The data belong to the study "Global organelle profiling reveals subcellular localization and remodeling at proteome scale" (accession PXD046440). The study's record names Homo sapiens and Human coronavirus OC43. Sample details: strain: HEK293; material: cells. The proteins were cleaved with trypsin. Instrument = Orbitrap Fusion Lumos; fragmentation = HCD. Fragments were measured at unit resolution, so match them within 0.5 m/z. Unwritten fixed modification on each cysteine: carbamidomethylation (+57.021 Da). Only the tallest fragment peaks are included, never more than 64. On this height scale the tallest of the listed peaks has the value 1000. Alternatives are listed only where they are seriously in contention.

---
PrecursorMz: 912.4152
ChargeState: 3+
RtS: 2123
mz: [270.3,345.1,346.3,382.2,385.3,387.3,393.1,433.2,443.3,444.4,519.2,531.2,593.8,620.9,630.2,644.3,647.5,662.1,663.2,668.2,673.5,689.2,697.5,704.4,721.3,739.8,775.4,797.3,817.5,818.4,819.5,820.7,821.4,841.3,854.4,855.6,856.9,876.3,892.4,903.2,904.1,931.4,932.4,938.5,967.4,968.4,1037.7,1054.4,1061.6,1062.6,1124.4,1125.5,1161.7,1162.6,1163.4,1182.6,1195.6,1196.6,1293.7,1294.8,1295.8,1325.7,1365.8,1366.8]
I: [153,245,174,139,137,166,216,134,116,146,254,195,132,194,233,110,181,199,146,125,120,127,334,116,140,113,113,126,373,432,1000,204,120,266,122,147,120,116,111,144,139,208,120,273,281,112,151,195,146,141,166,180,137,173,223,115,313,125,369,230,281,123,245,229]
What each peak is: y5 (519.2), y7 (775.4), y8 (938.5), y9 (1037.7), y10 (1124.4), y11 (1195.6), b4 (443.3), b6 (668.2), b7 (854.4), b8 (967.4), b9 (1054.4), b10 (1125.5), b11 (1182.6), y6-NH3 (630.2), y6 or b12-NH3++ (647.5), b8 13C (968.4), y11 13C (1196.6)
Suggested sequence: [Gln->pyro-Glu]-QHGHPQWLSAGQTEASVYQQAEDGK
Probability: 0.99
Matched intensity: 25%; Source protein: Autophagy-related protein 9A (ATG9A, Q7Z3C6); Location: 528-552; Protein's organism: Homo sapiens